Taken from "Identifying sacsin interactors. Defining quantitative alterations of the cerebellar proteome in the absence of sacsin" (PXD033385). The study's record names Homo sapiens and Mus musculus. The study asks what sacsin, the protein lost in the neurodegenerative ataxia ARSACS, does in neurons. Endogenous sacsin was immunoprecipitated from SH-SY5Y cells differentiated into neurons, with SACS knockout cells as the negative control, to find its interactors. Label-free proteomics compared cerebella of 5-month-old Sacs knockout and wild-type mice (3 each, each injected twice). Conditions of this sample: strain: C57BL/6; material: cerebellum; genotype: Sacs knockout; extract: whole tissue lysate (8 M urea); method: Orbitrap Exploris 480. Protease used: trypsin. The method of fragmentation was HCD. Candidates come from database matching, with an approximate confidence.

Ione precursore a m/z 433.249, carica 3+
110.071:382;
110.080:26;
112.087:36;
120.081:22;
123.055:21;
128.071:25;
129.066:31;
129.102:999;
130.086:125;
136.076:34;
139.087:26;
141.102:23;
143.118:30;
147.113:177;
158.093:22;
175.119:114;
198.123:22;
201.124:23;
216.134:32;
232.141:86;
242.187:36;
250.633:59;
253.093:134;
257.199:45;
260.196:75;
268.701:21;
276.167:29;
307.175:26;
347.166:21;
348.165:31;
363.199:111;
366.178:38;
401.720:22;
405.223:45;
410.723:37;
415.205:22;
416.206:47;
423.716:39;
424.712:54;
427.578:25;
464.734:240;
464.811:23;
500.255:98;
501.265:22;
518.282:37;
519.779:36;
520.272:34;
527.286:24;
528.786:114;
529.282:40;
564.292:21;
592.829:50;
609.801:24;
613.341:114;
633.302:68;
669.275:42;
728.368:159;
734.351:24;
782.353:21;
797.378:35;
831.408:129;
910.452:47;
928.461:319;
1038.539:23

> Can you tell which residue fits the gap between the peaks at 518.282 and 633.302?
The match is aspartate (D): gap 115.020, residue mass 115.027.

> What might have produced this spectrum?
1. LKKPPTDEELK 99%

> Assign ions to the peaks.
y1-H2O 129.102, y8 928.461, y8(2+) 464.734, y1 147.113, y7 831.408, y1-NH3 130.086, y9(2+) 528.786, y2 260.196, y5 633.302, y10(2+) 592.829, y8-H2O 910.452, y7(2+) 416.206, int(PPTDEE) 669.275, y4 518.282, b9(2+) 519.779, b2 242.187, y9-NH3(2+) 520.272, p-NH3(3+) 427.578, y6 734.351, b9 1038.539, y4-NH3 501.265

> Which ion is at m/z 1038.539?
At m/z 1038.539: b9, corresponding to the first 9 residues (LKKPPTDEE), charge 1+.

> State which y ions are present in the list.
y1, y2, y4, y5, y6, y7, y8, y9 and y10.